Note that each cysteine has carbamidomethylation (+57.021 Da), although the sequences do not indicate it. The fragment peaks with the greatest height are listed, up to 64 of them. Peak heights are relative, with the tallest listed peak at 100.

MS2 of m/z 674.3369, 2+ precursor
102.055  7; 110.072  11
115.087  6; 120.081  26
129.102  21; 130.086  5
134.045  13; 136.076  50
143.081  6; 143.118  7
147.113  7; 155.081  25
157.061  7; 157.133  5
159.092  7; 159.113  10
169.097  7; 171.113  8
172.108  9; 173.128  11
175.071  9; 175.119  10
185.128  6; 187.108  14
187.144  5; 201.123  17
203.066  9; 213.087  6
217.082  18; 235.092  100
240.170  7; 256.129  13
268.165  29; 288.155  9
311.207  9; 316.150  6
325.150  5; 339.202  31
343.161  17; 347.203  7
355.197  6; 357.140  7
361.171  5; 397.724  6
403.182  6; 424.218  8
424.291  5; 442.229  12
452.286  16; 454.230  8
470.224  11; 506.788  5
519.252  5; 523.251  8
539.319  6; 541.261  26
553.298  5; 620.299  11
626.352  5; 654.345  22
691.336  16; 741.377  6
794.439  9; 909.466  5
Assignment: SDPGLAISSVSVTD 0.99
Modifications: none; Molecular formula: C56H94N14O24; Precursor mass error: +2.0 ppm; Share of listed intensity explained: 45%; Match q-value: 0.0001; From protein: Uncharacterized protein (RIL182_01681, C7G7U2); Residues: 115-128; Taxon: Roseburia intestinalis; Precursor neutral mass: 1346.659 Da; Order not fixed by the main ion series: S1-D2, P3-G4, S9-V12
Ion assignments: 235.092 (y2); 339.202 (internal PGLA); 268.165 (internal PGL); 541.261 (b6); 654.345 (b7); 217.082 (y2-H2O); 452.286 (internal PGLAI); 134.045 (y1); 442.229 (a5); 470.224 (b5); 203.066 (b2); 288.155 (internal ISS); 175.071 (a2); 523.251 (b6-H2O); 357.140 (b4); 539.319 (internal PGLAIS); 741.377 (b8); 403.182 (y4-H2O); 316.150 (y3-H2O); 626.352 (a7); 909.466 (b10-H2O); 361.171 (internal SSVS)

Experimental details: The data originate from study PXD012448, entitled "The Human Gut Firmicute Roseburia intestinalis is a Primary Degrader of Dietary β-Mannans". The sample analysed here came from Roseburia intestinalis L1-82. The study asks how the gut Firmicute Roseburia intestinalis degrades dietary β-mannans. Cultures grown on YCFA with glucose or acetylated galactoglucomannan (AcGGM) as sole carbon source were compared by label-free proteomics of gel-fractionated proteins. Sample details: strain: L1-82; genome: PRJNA30005; medium: YCFA with 0.5% glucose; time: mid-exponential phase. Protein digestion was performed with trypsin. Setup: Q Exactive, HCD.